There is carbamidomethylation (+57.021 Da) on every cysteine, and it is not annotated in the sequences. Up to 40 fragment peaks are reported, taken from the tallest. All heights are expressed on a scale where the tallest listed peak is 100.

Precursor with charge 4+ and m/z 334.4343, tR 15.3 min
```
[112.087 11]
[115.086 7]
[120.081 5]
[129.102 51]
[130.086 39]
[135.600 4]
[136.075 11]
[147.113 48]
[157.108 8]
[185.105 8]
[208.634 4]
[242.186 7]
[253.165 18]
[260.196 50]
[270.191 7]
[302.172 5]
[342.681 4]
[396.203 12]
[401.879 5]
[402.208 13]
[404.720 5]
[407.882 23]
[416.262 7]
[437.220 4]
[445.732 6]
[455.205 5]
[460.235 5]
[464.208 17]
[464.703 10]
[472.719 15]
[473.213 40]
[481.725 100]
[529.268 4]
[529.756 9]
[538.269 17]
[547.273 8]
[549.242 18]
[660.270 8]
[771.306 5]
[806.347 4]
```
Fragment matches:
129.10	y1-H2O+
260.20	y2+
147.11	y1+
130.09	y1-NH3+
407.88	y9+++
549.24	int NRYD
253.17	b2-NH3+
538.27	b8++
396.20	y6-NH3++
136.08	imm. Y
112.09	imm. R-NH3
529.76	b8-NH3++
270.19	b2+
242.19	y2-H2O+
460.24	y7-NH3++
404.72	y6++
529.27	b8-H2O++
135.60	b2++
Possible peptides:
#1 IREQNRYDLK (almost certain)
PTMs: none | Calculated monoisotopic mass: 1333.7102 Da | Share of listed intensity explained: 54% | Backbone bonds with an ion: 5 of 9 | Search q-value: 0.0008 | Neutral mass: 1333.708 Da

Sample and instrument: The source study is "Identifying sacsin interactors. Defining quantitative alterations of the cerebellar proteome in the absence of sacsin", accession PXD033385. The study covers Homo sapiens and Mus musculus. Protein cleavage by trypsin. Fragmentation was carried out by HCD.